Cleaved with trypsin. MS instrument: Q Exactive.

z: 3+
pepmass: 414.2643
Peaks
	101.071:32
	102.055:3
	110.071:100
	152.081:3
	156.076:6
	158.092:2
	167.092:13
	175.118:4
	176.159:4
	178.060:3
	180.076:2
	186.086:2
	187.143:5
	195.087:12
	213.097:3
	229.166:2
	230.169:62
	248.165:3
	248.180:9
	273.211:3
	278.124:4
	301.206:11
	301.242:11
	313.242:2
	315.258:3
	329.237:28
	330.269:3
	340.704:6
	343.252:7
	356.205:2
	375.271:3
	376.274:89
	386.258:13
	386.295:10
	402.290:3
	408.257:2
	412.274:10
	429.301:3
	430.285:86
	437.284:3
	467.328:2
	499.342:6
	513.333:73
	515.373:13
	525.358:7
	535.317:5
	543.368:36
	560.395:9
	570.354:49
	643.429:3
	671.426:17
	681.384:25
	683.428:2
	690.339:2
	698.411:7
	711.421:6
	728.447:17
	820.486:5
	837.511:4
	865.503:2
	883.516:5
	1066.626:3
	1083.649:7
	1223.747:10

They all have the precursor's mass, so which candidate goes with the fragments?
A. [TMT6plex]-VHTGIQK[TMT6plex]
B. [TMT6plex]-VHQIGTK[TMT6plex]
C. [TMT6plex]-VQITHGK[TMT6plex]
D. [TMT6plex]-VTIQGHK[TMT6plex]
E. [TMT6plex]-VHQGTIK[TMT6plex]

D, [TMT6plex]-VTIQGHK[TMT6plex]. Matches (b and y ions) = 3 for A, 3 for B, 5 for C, 10 for D and 3 for E.

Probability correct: 99%
Ion assignments: 101.071 imm(Q); 110.071 imm(H); 158.092 internal QG-CO; 167.092 internal GH-CO; 186.086 internal QG; 195.087 internal GH; 230.169 cleaved tag; 301.242 a_1; 329.237 b_1; 376.274 y_1; 402.290 a_2; 408.257 precursor-H2O+++; 412.274 b_2-H2O; 430.285 b_2; 513.333 y_2; 515.373 a_3; 525.358 b_3-H2O; 543.368 b_3; 570.354 y_3; 643.429 a_4; 671.426 b_4; 681.384 y_4-NH3; 698.411 y_4; 711.421 b_5-NH3; 728.447 b_5; 837.511 a_6; 865.503 b_6